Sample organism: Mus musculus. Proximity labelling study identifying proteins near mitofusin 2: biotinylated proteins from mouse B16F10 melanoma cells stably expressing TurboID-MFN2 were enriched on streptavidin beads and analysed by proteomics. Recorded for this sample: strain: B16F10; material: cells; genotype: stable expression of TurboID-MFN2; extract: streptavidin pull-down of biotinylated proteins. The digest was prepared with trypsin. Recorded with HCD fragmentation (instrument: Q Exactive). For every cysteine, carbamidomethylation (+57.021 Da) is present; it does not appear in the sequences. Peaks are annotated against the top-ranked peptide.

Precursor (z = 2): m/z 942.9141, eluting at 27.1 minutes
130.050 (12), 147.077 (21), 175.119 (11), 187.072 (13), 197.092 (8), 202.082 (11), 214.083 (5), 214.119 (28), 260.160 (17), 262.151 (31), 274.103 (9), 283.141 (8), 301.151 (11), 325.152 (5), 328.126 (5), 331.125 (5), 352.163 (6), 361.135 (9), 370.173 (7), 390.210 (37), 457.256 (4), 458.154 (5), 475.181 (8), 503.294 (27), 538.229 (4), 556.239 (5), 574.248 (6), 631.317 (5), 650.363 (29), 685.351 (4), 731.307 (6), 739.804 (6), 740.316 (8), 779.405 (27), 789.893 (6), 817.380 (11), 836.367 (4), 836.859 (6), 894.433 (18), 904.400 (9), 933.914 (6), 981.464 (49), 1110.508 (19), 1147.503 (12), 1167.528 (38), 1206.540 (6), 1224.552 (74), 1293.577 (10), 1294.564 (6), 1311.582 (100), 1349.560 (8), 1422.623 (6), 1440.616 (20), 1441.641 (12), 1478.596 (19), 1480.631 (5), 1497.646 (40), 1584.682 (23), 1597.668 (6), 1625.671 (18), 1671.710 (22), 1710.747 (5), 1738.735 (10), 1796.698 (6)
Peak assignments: y1 (175.119), int(GE) (187.072), b2-NH3 (197.092), int(NS) (202.082), b2 (214.119), y2 (262.151), int(SGE) (274.103), b3-H2O (283.141), b3 (301.151), int(GESG) (331.125), int(SSGE) (361.135), b4-H2O (370.173), y3 (390.210), y4 (503.294), b6-H2O (556.239), b6 (574.248), y5 (650.363), y14-H2O++ (740.316), y6 (779.405), y7 (894.433), p-H2O++ (933.914), y8 (981.464), y9 (1110.508), y10 (1167.528), y11-H2O (1206.540), y11 (1224.552), y12-H2O (1293.577), y12-NH3 (1294.564), y12 (1311.582), y13-H2O (1422.623), y13 (1440.616), b15-NH3 (1478.596), y14-NH3 (1480.631), y14 (1497.646), y15 (1584.682), y16 (1671.710)
Suggested sequence: VNSSGESGGESDEFLQSR, firm
PTMs: none
Formula: C75H117N23O34
Precursor mass error: +0.2 ppm
Matched intensity: 77%
Bonds covered: 16 of 17
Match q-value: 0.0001
Protein: Eukaryotic translation initiation factor 5B (Eif5b, Q05D44)
Position in protein: 181-198
Protein's organism: Mus musculus
Neutral mass: 1883.814 Da
Order taken from the database: V1-N2